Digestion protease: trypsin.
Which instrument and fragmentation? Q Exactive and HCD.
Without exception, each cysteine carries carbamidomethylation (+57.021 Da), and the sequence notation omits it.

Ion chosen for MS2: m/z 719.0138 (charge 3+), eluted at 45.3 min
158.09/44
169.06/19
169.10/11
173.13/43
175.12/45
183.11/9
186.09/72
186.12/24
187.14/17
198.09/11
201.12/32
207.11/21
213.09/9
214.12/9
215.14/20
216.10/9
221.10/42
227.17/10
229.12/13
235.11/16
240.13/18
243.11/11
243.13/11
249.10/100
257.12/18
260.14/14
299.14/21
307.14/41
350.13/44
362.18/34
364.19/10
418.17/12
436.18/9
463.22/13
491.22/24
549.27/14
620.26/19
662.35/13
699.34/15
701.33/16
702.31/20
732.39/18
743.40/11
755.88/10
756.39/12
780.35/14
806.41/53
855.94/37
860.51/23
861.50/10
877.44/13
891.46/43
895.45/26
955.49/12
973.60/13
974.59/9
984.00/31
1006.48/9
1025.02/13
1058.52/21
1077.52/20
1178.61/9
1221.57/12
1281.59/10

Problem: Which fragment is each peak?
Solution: 307.14 is y2 +CK, 436.18 is y3 +E, 549.27 is y4 +L, 662.35 is y5 +L, 877.44 is y7 +SQ, 1006.48 is y8 +E, 1077.52 is y9 +A, 249.10 is b2 +[-17.0265]-QH, 362.18 is b3 +L, 491.22 is b4 +E, 620.26 is b5 +E, 418.17 is y3-H2O, 221.10 is a2

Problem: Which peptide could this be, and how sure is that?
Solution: [-17.0265]-QHLEETTQKAESQLLECK
Conf.: high, 99%
Alternatives: -

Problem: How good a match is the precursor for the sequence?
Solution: Calculated m/z: 719.0160; error: -3.1 ppm.